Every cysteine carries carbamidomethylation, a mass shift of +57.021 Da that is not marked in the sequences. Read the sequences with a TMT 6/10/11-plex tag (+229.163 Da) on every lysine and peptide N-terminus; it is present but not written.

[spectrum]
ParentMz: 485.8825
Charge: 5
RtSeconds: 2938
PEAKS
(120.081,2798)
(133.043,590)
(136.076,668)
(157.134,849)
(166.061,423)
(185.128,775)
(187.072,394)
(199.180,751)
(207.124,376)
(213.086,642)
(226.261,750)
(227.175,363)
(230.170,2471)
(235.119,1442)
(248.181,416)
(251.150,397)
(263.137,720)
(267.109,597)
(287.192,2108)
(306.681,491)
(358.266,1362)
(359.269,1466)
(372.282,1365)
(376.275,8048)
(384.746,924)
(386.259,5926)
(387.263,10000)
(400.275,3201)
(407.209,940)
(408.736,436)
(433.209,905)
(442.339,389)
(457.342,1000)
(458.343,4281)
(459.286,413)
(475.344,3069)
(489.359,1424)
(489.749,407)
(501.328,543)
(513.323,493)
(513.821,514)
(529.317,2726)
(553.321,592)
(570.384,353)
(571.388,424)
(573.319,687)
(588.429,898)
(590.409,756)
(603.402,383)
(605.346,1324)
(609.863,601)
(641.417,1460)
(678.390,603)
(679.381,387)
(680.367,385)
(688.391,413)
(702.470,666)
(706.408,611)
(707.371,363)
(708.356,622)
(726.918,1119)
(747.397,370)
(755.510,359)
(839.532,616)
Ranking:
* GLEM(ox)ALLPHLHEHNLVK - confident
Modified residues: oxidation on M4
Monoisotopic mass: 2424.3717 Da
Bond coverage: 13 of 16
Protein: Conserved oligomeric Golgi complex subunit 7 (COG7, P83436)
Location: 327-343
Organism: Homo sapiens
Stretches of unproven order: M4-A5, H11-E12
Peak identities:
ion	m/z
y1 +K	376.28
y2 +V	475.34
y3 +L	588.43
y4 +N	702.47
y5 +H	839.53
y7^2 +HE	553.32
y8^2 +L	609.86
y9^2 +H	678.39
y10^2 +P	726.92
b1 +G	287.19
b2 +L	400.28
b3 +E	529.32
b5 +M(ox)A	747.40
y1-H2O	358.27
a2	372.28
a3	501.33
whole tag	230.17

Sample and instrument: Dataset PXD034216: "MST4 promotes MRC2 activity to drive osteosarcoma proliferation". Species: Homo sapiens. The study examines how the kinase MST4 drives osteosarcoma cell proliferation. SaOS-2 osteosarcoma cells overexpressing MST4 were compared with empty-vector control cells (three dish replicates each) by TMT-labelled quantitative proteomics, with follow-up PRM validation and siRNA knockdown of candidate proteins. Recorded for this sample: strain: SaOS-2; material: osteosarcoma cells; tmt mix: MST4 overexpression and empty vector control, three replicates each. The peptides result from digestion with trypsin. Acquisition: HCD on Orbitrap Fusion.